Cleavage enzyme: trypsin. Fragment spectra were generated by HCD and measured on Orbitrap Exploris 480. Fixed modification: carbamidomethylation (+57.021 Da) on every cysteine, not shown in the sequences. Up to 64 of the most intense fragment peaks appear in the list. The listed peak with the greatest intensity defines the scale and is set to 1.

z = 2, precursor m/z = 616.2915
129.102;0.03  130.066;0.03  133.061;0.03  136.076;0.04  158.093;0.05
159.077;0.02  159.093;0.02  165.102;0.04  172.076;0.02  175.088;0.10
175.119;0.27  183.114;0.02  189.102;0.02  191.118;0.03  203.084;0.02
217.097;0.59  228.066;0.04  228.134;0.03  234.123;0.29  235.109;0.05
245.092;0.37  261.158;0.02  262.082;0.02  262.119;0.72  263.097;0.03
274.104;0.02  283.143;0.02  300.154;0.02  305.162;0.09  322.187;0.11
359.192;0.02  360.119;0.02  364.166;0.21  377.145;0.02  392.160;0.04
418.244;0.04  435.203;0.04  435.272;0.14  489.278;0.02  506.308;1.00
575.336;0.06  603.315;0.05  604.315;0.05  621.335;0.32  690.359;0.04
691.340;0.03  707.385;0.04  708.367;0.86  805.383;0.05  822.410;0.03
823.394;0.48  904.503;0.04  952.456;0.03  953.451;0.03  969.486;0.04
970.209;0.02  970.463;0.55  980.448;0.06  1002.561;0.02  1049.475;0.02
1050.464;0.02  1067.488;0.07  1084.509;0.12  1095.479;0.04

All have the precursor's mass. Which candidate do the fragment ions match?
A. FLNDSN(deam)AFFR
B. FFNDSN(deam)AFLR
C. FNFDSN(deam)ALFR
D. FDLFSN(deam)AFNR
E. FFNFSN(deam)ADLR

Select C (FNFDSN(deam)ALFR). How many b and y ions match? 4 for A, 7 for B, 10 for C, 4 for D and 3 for E.

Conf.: 99%
Assigned peaks: y1-NH3 = 158.093, y1 = 175.119, a2 = 234.123, b2-NH3 = 245.092, internal LF = 261.158, b2 = 262.119, internal SN(deam)A = 274.104, internal N(deam)AL = 300.154, y2-NH3 = 305.162, y2 = 322.187, internal NFD = 377.145, b3-NH3 = 392.160, y3-NH3 = 418.244, y3 = 435.272, y4-NH3 = 489.278, y4 = 506.308, y5-NH3 = 604.315, y5 = 621.335, y6-H2O = 690.359, y6-NH3 = 691.340, y6 = 708.367, y7-H2O = 805.383, y7 = 823.394, y8-H2O = 952.456, y8-H2O isotope = 953.451, y8 = 970.463, y9-NH3 = 1067.488, y9 = 1084.509